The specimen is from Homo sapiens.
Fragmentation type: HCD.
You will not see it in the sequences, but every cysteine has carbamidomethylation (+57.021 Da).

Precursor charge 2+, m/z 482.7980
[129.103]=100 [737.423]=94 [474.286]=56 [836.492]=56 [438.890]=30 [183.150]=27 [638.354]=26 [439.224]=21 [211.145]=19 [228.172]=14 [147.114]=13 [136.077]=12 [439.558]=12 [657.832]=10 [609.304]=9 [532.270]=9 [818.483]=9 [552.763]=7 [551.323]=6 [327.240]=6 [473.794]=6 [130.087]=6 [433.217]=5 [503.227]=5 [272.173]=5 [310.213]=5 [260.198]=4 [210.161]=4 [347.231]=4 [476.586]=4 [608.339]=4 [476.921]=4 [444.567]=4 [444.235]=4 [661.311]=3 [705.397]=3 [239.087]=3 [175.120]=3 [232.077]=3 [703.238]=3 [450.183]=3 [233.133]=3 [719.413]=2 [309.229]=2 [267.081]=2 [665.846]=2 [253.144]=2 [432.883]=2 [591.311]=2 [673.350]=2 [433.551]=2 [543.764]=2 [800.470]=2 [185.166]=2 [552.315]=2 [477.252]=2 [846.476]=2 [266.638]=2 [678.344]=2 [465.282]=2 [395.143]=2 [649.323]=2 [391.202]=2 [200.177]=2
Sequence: KVVSGFSLK - 0.99
Modifications: none
Theoretical neutral mass: 963.5753 Da
Bonds covered: 7 of 8
From protein: Coagulation factor XI (F11, P03951)
Organism: Homo sapiens
Precursor neutral mass: 963.581 Da
Order taken from the database: G5-F6
Peak labels: y1 at 147.114, y2 at 260.198, y3 at 347.231, y5 at 551.323, y6 at 638.354, y7 at 737.423, y8 at 836.492, b2 at 228.172, b3 at 327.240, b7 at 705.397, b8 at 818.483, y1-18 at 129.103, y1-17 at 130.087, y7-18 at 719.413, b2-18 at 210.161, b2-17 at 211.145, b3-18 at 309.229, b3-17 at 310.213, b8-18 at 800.470, a2 at 200.177, parent-18^2+ at 473.794, parent-17^2+ at 474.286, VSGF internal at 391.202